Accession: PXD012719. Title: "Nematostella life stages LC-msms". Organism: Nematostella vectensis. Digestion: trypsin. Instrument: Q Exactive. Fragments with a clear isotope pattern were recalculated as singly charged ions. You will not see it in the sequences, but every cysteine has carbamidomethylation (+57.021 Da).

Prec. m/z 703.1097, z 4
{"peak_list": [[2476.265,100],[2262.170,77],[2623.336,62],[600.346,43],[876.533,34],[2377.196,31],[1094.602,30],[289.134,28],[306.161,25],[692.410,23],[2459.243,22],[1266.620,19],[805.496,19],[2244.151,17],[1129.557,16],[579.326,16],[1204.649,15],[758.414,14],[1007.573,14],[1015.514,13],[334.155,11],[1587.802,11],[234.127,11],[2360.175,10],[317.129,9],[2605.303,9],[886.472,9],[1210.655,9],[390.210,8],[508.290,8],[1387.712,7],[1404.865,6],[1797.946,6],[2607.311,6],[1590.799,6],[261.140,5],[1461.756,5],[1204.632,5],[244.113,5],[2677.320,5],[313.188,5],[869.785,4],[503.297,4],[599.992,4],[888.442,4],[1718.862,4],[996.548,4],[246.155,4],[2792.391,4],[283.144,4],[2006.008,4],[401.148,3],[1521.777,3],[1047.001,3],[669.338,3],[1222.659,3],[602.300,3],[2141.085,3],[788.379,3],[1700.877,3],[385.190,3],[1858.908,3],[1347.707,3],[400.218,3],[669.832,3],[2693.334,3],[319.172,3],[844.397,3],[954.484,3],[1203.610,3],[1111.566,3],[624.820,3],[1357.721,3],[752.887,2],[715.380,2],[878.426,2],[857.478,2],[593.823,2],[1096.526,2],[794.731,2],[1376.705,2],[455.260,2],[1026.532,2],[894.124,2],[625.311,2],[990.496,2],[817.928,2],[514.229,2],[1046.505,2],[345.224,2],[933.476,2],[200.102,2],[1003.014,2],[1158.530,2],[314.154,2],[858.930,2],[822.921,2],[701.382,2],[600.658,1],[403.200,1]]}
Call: WFVDTRPWSLALAHNEQGTPLAGSR
Match probability: 99%
Monoisotopic mass: 2808.4096 Da | Precursor mass error: +0.0 ppm | Backbone bonds with an ion: 17 of 24 | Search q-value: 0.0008 | From protein: Uncharacterized protein (NEMVEDRAFT_v1g239950, A7RQD5) | Location: 385-409 | Order not shown by the fragments: T5-R6, W8-S9, A11-A13, G18-T19, G23-R25
Ion assignments: 306.161: a_2+, 319.172: y_3+, 334.155: b_2+, 390.210: y_4+, 403.200: b_6++, 503.297: y_5+, 600.346: y_6+, 758.414: y_8+, 788.379: b_6-NH3+, 817.928: y_16++, 886.472: y_9+, 954.484: y_18++, 1003.014: y_19++, 1015.514: y_10+, 1046.505: b_18-NH3++, 1047.001: b_18-NH3++ iso1, 1096.526: b_19-H2O++, 1129.557: y_11+, 1158.530: b_9-NH3+, 1266.620: y_12+, 1521.777: y_15+, 2244.151: y_21-H2O+, 2262.170: y_21+, 2360.175: y_22-NH3+, 2377.196: y_22+, 2459.243: y_23-NH3+, 2476.265: y_23+, 2605.303: y_24-H2O+, 2623.336: y_24+